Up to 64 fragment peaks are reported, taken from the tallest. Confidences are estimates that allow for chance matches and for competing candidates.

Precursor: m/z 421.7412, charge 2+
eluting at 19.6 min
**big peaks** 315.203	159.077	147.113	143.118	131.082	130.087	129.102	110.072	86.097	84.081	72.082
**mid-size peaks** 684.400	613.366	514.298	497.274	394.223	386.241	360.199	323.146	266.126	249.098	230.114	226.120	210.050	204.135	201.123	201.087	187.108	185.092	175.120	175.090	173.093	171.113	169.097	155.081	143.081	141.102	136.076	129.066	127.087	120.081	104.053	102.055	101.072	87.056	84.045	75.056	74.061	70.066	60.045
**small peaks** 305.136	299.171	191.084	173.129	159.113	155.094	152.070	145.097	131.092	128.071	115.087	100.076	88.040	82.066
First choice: SAAVQAPAK
ID confidence: 99%
Other contenders: -
Molecular formula: C36H63N11O12
Theoretical neutral mass: 841.4658 Da
Precursor error: +2.5 ppm
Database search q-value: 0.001
Protein: Histone H1.3 (hil-3, Q19743)
Location: 8-16
Cleavage: one end was not made by the enzyme
Order not shown by the fragments: S1-A2, P7-A8
Marked peaks: 60.045 a1, 70.066 immonium P, 72.082 immonium V, 84.045 immonium Q-NH3, 84.081 immonium K-NH3, 101.072 immonium Q, 129.102 y1-H2O, 130.087 y1-NH3, 131.082 a2, 131.092 y1-NH3 isotope, 147.113 y1, 159.077 b2, 201.123 y2-NH3, 230.114 b3, 299.171 AVQ internal, 315.203 y3, 386.241 y4, 497.274 y5-NH3, 514.298 y5, 613.366 y6, 684.400 y7

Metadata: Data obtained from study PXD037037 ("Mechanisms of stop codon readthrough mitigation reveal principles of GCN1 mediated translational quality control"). Species in the dataset: Caenorhabditis elegans and Homo sapiens. Cleavage enzyme: trypsin. Spectra from Q Exactive HF, fragmentation method HCD.